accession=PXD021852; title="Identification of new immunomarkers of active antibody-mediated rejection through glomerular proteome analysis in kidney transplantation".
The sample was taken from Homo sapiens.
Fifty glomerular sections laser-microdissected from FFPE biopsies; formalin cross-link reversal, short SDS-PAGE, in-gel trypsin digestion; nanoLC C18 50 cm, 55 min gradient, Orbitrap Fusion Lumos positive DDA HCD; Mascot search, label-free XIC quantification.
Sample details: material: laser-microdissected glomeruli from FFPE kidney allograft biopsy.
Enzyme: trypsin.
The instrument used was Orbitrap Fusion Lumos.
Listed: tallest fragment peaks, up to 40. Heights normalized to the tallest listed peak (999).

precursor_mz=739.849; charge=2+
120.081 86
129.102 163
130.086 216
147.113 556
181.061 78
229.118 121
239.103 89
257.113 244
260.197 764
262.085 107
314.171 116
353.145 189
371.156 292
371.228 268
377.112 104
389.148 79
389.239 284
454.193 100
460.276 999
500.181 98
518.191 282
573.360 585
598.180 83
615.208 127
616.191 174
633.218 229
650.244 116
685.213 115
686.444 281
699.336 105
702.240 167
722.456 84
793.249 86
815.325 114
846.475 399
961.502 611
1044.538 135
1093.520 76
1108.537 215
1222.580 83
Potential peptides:
1) [Formyl]-DLNM[Oxidation]DC[Carbamidomethyl]IIAEIK [85%]
PTMs: formylation on the N-terminus, oxidation on M4 and carbamidomethylation on C6
Formula: C61H103N15O23S2
Theoretical neutral mass: 1477.6793 Da
Bond coverage: 10 of 11
Measured neutral mass: 1477.683 Da
What each peak is:
120.081 86 unassigned
129.102 163 y1-H2O
130.086 216 y1-NH3
147.113 556 y1
181.061 78 unassigned
229.118 121 a2
239.103 89 b2-H2O
257.113 244 b2
260.197 764 y2
262.085 107 internal NM[Oxidation]
314.171 116 internal IAE
353.145 189 b3-H2O
371.156 292 b3
371.228 268 y3-H2O
377.112 104 internal NM[Oxidation]D
389.148 79 internal DC[Carbamidomethyl]I
389.239 284 y3
454.193 100 b4-CH4SO
460.276 999 y4
500.181 98 b4-H2O
518.191 282 b4
573.360 585 y5
598.180 83 unassigned
615.208 127 b5-H2O
616.191 174 b5-NH3
633.218 229 b5
650.244 116 unassigned
685.213 115 unassigned
686.444 281 y6
699.336 105 unassigned
702.240 167 unassigned
722.456 84 unassigned
793.249 86 b6
815.325 114 unassigned
846.475 399 y7
961.502 611 y8
1044.538 135 y9-CH4SO
1093.520 76 unassigned
1108.537 215 y9
1222.580 83 y10